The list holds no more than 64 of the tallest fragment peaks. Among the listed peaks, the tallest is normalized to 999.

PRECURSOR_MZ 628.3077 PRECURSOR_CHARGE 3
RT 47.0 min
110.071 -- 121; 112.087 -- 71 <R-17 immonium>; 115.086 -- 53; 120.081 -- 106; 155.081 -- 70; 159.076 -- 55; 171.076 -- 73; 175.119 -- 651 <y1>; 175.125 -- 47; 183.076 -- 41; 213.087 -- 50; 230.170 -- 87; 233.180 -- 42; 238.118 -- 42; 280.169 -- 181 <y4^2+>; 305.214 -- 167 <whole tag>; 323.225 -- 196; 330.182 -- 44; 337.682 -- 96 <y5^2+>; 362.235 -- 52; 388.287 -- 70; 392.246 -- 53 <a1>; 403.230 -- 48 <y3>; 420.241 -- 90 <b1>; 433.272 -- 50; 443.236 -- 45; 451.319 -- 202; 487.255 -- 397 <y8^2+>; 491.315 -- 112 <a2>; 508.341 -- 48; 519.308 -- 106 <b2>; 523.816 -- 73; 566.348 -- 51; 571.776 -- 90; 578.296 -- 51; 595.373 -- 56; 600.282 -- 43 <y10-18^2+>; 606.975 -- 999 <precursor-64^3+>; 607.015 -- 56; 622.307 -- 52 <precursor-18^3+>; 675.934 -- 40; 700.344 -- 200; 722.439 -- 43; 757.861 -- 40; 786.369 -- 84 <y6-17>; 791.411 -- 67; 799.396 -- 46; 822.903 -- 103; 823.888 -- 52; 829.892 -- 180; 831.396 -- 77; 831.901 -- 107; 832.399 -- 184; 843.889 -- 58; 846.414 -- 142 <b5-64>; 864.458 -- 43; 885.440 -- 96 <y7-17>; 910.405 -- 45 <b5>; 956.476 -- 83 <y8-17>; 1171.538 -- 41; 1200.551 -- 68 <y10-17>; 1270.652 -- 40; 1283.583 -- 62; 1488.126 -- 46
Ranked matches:
#1 (+304.21)-DVM(+15.99)EDAVEDRLDR: 99%
Molecular formula: C70[13C]7H128N20[15N]2O30S | Error: -2.7 ppm | Matched intensity: 52% | Protein: Syntaxin-binding protein 2 (STXBP2, Q15833) | Taxon: Homo sapiens | Measured neutral mass: 1881.901 Da | Order not shown by the fragments: M3-D5, A6-E8, L11-D12

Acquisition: Organism(s): Homo sapiens. Peptides were generated by digestion with trypsin. Instrument = Orbitrap Exploris 480; fragmentation = HCD.